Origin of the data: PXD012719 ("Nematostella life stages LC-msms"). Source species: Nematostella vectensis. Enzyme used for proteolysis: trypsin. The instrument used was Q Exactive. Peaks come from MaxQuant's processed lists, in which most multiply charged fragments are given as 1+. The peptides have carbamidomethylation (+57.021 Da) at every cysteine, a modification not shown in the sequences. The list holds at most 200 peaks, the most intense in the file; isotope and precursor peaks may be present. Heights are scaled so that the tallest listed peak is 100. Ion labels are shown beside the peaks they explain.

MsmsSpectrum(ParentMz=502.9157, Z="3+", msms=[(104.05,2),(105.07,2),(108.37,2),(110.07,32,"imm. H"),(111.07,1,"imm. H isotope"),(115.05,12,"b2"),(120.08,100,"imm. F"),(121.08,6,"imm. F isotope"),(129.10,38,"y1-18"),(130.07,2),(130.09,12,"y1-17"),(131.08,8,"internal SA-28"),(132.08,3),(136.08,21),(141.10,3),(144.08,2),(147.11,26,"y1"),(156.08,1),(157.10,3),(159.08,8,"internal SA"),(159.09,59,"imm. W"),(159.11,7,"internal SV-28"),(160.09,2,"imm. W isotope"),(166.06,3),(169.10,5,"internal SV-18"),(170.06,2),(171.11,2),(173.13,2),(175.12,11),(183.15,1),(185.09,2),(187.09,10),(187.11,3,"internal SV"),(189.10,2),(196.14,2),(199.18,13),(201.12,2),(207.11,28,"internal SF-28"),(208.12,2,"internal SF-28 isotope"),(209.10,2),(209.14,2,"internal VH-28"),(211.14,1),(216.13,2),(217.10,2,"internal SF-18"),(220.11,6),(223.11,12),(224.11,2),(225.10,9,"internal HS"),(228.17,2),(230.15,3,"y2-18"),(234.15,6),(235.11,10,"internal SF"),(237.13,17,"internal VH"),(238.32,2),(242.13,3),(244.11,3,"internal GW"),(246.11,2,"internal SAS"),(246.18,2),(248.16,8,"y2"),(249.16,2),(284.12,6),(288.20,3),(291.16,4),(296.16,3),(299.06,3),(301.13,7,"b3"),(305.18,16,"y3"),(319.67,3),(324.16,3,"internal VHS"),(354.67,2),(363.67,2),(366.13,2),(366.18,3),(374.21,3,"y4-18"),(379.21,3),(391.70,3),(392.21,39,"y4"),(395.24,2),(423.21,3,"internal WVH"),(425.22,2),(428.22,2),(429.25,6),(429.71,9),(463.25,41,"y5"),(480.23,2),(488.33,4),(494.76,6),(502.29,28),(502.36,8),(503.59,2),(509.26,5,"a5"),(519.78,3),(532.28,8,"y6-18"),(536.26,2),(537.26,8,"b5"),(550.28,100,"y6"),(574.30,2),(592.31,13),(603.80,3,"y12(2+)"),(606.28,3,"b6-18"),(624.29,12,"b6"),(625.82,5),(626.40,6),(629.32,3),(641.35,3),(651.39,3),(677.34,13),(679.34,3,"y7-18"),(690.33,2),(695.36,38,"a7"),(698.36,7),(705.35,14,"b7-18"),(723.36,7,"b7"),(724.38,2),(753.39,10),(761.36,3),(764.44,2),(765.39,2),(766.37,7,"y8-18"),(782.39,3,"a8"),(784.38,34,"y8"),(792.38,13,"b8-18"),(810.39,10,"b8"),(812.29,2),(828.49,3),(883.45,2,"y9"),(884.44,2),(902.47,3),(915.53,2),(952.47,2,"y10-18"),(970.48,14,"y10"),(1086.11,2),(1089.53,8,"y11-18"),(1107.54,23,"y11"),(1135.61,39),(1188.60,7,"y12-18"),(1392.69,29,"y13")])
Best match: GGWVHSVSFSASGTK
ID confidence: 0.99
Mods: none; Elemental formula: C67H99N19O21; Precursor error: -0.7 ppm; Intensity explained: 70%; Bond coverage: 13 of 14; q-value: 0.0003; Protein: Actin-related protein 2/3 complex subunit (NEMVEDRAFT_v1g236117, A7SZA7); Residues: 207-221; Precursor neutral mass: 1505.725 Da; Order not shown by the fragments: none